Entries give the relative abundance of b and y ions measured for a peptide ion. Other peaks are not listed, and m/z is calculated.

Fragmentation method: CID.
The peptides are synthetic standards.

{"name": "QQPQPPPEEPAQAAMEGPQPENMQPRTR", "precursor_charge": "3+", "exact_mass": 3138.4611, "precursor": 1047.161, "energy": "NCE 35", "ms2": [[705.849, 7, "y12^2+"], [1055.002, 4, "y19^2+"], [1119.523, 4, "y20^2+"], [1232.571, 5, "y22^2+"], [1281.097, 15, "y23^2+"], [1329.624, 100, "y24^2+"], [1442.179, 60, "y26^2+"]]}

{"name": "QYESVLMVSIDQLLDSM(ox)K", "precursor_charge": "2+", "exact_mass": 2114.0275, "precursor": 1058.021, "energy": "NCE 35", "ms2": [[381.180, 7, "y3"], [421.172, 2, "b3"], [496.207, 15, "y4"], [508.204, 3, "b4"], [539.776, 2, "y9^2+"], [583.292, 1, "y10^2+"], [607.272, 5, "b5"], [609.291, 9, "y5"], [720.356, 9, "b6"], [722.375, 9, "y6"], [804.423, 3, "y14^2+"], [850.434, 9, "y7"], [851.397, 10, "b7"], [912.460, 4, "y16^2+"], [950.465, 23, "b8"], [965.461, 33, "y8"], [993.992, 11, "y17^2+"], [1037.497, 15, "b9"], [1078.545, 15, "y9"], [1150.581, 3, "b10"], [1165.577, 100, "y10"], [1264.645, 33, "y11"], [1265.608, 19, "b11"], [1393.667, 4, "b12"], [1395.686, 24, "y12"], [1506.751, 6, "b13"], [1508.770, 26, "y13"], [1607.838, 3, "y14"], [1619.835, 6, "b14"], [1694.870, 3, "y15"], [1734.862, 7, "b15"]]}

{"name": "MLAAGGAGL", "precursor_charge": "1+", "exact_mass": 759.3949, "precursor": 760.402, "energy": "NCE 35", "ms2": [[245.132, 1, "b2"], [260.160, 2, "y3"], [316.169, 3, "b3"], [317.182, 3, "y4"], [374.203, 16, "y5"], [387.206, 6, "b4"], [444.228, 11, "b5"], [445.241, 30, "y6"], [501.249, 28, "b6"], [516.278, 41, "y7"], [572.286, 100, "b7"], [629.362, 63, "y8"]]}

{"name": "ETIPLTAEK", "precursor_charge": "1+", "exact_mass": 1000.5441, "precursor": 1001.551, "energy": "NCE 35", "ms2": [[347.193, 3, "y3"], [448.240, 13, "y4"], [561.324, 3, "y5"], [658.377, 100, "y6"], [726.403, 2, "b7"], [771.461, 6, "y7"], [855.446, 3, "b8"], [872.509, 5, "y8"]]}

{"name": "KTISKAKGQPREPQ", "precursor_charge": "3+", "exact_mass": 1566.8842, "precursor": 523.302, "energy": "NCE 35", "ms2": [[244.129, 2, "y2"], [313.666, 2, "y5^2+"], [377.696, 2, "y6^2+"], [379.250, 4, "b7^2+"], [407.761, 1, "b8^2+"], [430.266, 1, "b4"], [470.254, 3, "y8^2+"], [471.790, 6, "b9^2+"], [505.773, 13, "y9^2+"], [569.820, 4, "y10^2+"], [598.367, 2, "b11^2+"], [613.336, 20, "y11^2+"], [626.326, 14, "y5"], [629.398, 2, "b6"], [662.888, 4, "b12^2+"], [669.878, 36, "y12^2+"], [711.415, 18, "b13^2+"], [720.402, 100, "y13^2+"], [811.406, 7, "y7"], [814.515, 2, "b8"], [1010.538, 1, "y9"]]}

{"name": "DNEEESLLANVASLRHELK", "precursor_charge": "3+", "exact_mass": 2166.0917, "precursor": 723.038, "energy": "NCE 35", "ms2": [[230.077, 5, "b2"], [260.197, 2, "y2"], [341.703, 7, "y5^2+"], [359.120, 7, "b3"], [389.239, 1, "y3"], [441.761, 8, "y7^2+"], [477.280, 2, "y8^2+"], [488.162, 7, "b4"], [526.298, 3, "y4"], [526.814, 2, "y9^2+"], [583.836, 10, "y10^2+"], [617.205, 7, "b5"], [619.354, 24, "y11^2+"], [675.896, 27, "y12^2+"], [682.399, 3, "y5"], [704.237, 6, "b6"], [732.438, 22, "y13^2+"], [775.954, 87, "y14^2+"], [795.484, 2, "y6"], [817.321, 6, "b7"], [840.476, 91, "y15^2+"], [904.997, 100, "y16^2+"], [930.405, 5, "b8"], [953.553, 2, "y8"], [954.458, 5, "b17^2+"], [969.518, 76, "y17^2+"], [1001.442, 3, "b9"], [1011.000, 2, "b18^2+"]]}

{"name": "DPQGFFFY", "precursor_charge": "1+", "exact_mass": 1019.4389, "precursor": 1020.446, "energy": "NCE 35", "ms2": [[398.167, 2, "b4"], [545.235, 21, "b5"], [692.304, 52, "b6"], [808.366, 4, "y6"], [839.372, 100, "b7"], [905.419, 3, "y7"]]}

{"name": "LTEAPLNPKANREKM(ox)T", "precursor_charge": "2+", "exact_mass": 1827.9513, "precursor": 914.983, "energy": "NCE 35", "ms2": [[602.809, 10, "y10^2+"], [680.340, 5, "y5"], [707.877, 90, "y12^2+"], [739.398, 19, "b7"], [743.396, 100, "y13^2+"], [781.936, 67, "b14^2+"], [794.383, 14, "y6"], [807.917, 24, "y14^2+"], [855.454, 19, "b15^2+"], [858.441, 10, "y15^2+"], [865.420, 38, "y7"], [1035.583, 5, "b10"], [1090.567, 90, "y9"], [1149.626, 5, "b11"], [1204.610, 24, "y10"], [1305.727, 5, "b12"], [1414.747, 29, "y12"], [1434.770, 10, "b13"]]}

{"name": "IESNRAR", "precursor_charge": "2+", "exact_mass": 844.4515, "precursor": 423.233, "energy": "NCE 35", "ms2": [[175.119, 12, "y1"], [243.134, 12, "b2"], [246.156, 6, "y2"], [258.654, 4, "y4^2+"], [302.170, 100, "y5^2+"], [330.166, 3, "b3"], [366.691, 10, "y6^2+"], [402.257, 6, "y3"], [516.300, 2, "y4"], [600.310, 7, "b5"], [603.332, 10, "y5"], [671.347, 13, "b6"], [732.375, 3, "y6"]]}